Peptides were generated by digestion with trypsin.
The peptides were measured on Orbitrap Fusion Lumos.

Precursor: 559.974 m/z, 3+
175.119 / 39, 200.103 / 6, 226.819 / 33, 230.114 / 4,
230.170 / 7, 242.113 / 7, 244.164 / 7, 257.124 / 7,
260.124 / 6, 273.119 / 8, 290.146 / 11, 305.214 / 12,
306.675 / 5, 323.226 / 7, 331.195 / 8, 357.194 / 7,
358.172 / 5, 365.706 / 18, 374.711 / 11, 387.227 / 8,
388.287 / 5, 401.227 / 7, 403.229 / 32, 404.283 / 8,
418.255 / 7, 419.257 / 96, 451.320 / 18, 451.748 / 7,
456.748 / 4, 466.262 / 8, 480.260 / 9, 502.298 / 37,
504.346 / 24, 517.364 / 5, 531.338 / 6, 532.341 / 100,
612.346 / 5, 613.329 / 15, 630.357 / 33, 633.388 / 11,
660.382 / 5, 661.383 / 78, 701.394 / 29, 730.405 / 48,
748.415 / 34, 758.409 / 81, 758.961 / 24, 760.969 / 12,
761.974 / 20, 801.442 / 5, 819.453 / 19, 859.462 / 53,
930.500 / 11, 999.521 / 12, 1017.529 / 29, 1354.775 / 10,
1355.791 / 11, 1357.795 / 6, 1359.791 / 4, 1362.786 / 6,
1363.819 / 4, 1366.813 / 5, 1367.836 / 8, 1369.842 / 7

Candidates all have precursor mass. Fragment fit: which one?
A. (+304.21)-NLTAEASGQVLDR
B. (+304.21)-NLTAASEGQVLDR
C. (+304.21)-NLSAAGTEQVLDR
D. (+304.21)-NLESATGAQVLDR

Final answer: D, (+304.21)-NLESATGAQVLDR.

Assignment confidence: near certain
Fragment annotation:
  175.119 y_1
  200.103 int(AQ)
  230.114 int(ATG)
  242.113 int(SAT-H2O)
  257.124 int(GAQ)
  260.124 int(SAT)
  273.119 y_2-NH3
  290.146 y_2
  305.214 tag ion
  306.675 y_5-H2O^2+
  358.172 int(TGAQ)
  403.229 y_3
  419.257 b_1
  456.748 y_9-H2O^2+
  502.298 y_4
  504.346 a_2
  532.341 b_2
  612.346 y_5-H2O
  613.329 y_5-NH3
  630.357 y_5
  633.388 a_3
  661.383 b_3
  701.394 y_6
  730.405 b_4-H2O
  748.415 b_4
  758.409 y_7
  801.442 b_5-H2O
  819.453 b_5
  859.462 y_8
  930.500 y_9
  999.521 y_10-H2O
  1017.529 y_10